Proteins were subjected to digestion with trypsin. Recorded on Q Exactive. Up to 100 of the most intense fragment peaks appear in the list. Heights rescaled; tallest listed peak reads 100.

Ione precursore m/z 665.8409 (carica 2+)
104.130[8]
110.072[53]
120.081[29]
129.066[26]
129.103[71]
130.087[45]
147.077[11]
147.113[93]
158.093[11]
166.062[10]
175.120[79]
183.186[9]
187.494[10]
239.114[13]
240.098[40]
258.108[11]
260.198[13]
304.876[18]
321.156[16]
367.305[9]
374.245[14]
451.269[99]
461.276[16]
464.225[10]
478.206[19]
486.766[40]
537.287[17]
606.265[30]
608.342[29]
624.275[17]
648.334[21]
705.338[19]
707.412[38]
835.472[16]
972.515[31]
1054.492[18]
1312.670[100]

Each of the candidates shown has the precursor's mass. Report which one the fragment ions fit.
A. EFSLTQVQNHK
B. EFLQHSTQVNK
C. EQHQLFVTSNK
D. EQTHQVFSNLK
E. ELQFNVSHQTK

D, peptide EQTHQVFSNLK. Matched fragment ions of the b and y series: 1 for A, 1 for B, 3 for C, 12 for D and 1 for E.

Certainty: near certain
Ion assignments:
| m/z | ion |
|---|---|
| 147.113 | y1 |
| 129.103 | y1-H2O |
| 110.072 | imm H |
| 130.087 | y1-NH3 |
| 240.098 | b2-H2O |
| 486.766 | y8^2 |
| 707.412 | y6 |
| 972.515 | y8 |
| 606.265 | b5-H2O |
| 120.081 | imm F |
| 608.342 | y5 |
| 705.338 | b6-H2O |
| 478.206 | b4-H2O |
| 624.275 | b5 |
| 537.287 | y9^2 |
| 461.276 | y4 |
| 835.472 | y7 |
| 374.245 | y3 |
| 239.114 | int(TH) |
| 260.198 | y2 |
| 258.108 | b2 |